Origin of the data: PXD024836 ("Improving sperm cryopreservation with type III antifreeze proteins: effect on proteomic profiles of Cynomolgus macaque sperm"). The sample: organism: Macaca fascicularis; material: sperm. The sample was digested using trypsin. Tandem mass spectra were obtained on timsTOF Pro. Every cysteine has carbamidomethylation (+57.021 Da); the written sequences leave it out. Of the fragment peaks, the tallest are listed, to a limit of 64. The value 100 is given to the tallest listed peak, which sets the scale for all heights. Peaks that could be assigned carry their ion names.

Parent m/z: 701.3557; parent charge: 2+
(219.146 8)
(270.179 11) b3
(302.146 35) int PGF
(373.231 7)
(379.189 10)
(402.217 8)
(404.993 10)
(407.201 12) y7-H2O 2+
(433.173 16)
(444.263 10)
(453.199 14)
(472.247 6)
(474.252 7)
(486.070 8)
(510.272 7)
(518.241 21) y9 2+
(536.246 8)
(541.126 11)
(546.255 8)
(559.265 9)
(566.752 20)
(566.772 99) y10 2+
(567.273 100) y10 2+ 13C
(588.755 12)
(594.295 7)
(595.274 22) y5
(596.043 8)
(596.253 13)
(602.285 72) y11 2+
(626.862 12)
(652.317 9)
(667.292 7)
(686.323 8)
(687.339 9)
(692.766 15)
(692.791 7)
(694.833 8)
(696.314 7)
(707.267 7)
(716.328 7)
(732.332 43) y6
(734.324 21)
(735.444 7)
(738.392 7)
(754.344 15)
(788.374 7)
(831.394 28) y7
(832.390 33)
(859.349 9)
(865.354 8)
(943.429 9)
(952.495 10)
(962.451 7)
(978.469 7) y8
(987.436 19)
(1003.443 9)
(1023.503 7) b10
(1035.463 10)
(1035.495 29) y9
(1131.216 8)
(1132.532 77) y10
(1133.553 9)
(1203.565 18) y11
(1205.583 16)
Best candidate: VVAPGFVHTDMTK
Confidence: near certain, 99%
Modifications: none; Formula: C63H100N16O18S; Precursor mass error: -11.0 ppm; Matched intensity: 54%; Precursor neutral mass: 1400.697 Da; Specificity: one end was not made by the enzyme; Residues whose order the peaks leave open: T9-D10, M11-K13